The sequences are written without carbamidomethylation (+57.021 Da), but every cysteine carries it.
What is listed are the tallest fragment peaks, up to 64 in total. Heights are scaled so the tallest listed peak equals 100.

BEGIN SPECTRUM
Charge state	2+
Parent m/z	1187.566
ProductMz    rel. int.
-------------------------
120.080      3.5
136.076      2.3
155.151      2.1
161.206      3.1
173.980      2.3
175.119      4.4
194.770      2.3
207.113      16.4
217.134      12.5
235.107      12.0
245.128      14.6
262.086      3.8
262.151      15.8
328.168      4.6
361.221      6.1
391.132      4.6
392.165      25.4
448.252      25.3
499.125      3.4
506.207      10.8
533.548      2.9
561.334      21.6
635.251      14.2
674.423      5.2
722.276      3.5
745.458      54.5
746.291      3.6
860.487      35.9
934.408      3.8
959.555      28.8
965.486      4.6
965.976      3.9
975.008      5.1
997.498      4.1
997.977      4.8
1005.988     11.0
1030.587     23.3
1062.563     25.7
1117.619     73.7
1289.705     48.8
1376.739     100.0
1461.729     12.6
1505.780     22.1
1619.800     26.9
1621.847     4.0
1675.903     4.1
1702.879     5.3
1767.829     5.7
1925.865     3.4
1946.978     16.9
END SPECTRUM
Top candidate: AYEPFM[+15.9949]NESTASAVDALLSVSR [99%]
Mods: oxidation on M6
Chemical formula: C102H160N26O37S
Share of listed intensity explained: 83%
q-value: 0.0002
Order not fixed by the main ion series: A1-Y2, P4-M6, T10-A11
Assigned peaks: 175.119: y1, 262.151: y2, 361.221: y3, 448.252: y4, 561.334: y5, 674.423: y6, 745.458: y7, 860.487: y8, 959.555: y9, 1030.587: y10, 1117.619: y11, 1289.705: y13, 1376.739: y14, 1505.780: y15, 1619.800: y16, 1005.988: y19(2+), 235.107: b2, 245.128: y2-NH3, 1946.978: y19-CH4SO, 207.113: a2, 262.086: M[+15.9949]N internal, 391.132: M[+15.9949]NE internal, 392.165: PFM[+15.9949] internal, 506.207: PFM[+15.9949]N internal, 635.251: PFM[+15.9949]NE internal, 120.080: imm(F), 136.076: imm(Y)

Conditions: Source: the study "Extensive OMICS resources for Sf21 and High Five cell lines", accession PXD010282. Species listed for the study: Spodoptera frugiperda and Trichoplusia ni. The sample: strain: High Five; material: cells; extract: tryptic peptides, high pH reversed-phase prefractionated; method: MaxQuant Andromeda peak list, HCD FTMS. Enzyme: trypsin. Processing: isotope clusters collapsed and converted to charge 1; other peaks left as measured.